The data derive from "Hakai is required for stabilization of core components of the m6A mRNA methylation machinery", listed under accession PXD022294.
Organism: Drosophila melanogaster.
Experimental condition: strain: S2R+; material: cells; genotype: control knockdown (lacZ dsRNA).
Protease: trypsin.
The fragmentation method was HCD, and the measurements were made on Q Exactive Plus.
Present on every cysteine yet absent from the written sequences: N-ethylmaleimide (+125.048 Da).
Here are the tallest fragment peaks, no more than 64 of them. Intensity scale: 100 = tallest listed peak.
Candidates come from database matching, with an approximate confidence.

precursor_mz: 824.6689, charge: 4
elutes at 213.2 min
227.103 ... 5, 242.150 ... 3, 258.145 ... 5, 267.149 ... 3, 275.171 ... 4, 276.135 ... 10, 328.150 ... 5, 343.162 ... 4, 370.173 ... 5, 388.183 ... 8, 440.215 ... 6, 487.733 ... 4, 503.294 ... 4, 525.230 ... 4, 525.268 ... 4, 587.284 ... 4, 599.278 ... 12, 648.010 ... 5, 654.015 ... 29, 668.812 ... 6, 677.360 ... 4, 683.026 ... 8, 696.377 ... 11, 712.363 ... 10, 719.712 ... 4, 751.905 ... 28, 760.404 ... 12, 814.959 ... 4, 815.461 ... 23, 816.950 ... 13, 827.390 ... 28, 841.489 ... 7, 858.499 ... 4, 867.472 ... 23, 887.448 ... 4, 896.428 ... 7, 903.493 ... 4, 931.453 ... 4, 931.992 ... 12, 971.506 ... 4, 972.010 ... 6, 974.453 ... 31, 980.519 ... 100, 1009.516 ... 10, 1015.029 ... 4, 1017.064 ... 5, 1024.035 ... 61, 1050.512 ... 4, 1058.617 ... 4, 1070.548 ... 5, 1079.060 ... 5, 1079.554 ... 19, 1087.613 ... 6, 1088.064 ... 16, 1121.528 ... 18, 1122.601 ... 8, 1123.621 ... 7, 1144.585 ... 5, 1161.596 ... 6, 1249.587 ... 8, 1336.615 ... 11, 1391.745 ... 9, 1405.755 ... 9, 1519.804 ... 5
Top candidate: KDGSPNIDFFQSPETLQGFESIRQWLQK
Assignment confidence: very strong
Molecular formula: C149H223N39O46 | Calculated mass: 3294.6309 Da | Backbone bonds with an ion: 17 of 27 | Organism: Drosophila melanogaster | Order not fixed by the main ion series: K1-S4, P5-N6, G18-E20, S21-I22, R23-L26
Annotation: y16 2+ = 980.52 | y17 2+ = 1024.04 | b9 = 974.45 | y16 3+ = 654.02 | b8 = 827.39 | y14 2+ = 867.47 | y18-NH3 2+ = 1079.55 | b10 = 1121.53 | y18 2+ = 1088.06 | y13 2+ = 816.95 | y12 2+ = 760.40 | y15 2+ = 931.99 | b6 = 599.28 | b12 = 1336.62 | y11 2+ = 696.38 | b7 = 712.36 | FQ internal = 276.14 | y11 = 1391.75 | b11 = 1249.59 | b4 = 388.18 | y17 3+ = 683.03 | y16-NH3 2+ = 972.01 | y19 2+ = 1161.60 | PNID internal = 440.22 | b12 2+ = 668.81 | y18-H2O 2+ = 1079.06 | b2-NH3 = 227.10 | y2-NH3 = 258.15 | y12 = 1519.80 | b4-H2O = 370.17 | PET internal = 328.15 | b9 2+ = 487.73 | b27 3+ = 1050.51 | y16-H2O 2+ = 971.51 | y2 = 275.17 | NID internal = 343.16 | y8 = 1058.62 | y17-H2O 2+ = 1015.03 | y6 = 858.50 | PNIDF internal = 587.28 | LQ internal = 242.15